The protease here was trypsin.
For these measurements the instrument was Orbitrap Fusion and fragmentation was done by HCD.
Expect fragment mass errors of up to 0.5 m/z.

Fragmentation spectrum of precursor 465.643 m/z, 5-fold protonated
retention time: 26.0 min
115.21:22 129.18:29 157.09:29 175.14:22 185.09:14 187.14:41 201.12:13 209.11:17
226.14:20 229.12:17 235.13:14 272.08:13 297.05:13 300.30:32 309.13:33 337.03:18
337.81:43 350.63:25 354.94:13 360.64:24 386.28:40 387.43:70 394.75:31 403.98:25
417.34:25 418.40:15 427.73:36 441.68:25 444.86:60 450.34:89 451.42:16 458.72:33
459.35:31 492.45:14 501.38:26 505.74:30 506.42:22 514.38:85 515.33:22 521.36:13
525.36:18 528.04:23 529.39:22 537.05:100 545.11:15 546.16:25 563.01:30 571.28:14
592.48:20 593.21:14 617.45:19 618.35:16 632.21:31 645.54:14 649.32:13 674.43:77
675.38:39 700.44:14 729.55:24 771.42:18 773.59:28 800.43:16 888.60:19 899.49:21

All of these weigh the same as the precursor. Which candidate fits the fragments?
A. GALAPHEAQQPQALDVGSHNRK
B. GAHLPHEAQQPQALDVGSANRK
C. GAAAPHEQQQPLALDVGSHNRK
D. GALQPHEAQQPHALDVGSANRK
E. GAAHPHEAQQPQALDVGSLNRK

E, that is, GAAHPHEAQQPQALDVGSLNRK.

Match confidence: high, 99%
Ions assigned:
ion	m/z
b2	129.18
y6++	337.81
b8++	386.28
y7++	387.43
y3	417.34
y8++	444.86
b9++	450.34
y9++	501.38
b10++	514.38
y10++	537.05
b11++	563.01
b6	571.28
y5	617.45
y12++	649.32
y6	674.43
y6 13C	675.38
b7	700.44
b8	771.42
y7	773.59
y8	888.60
b9	899.49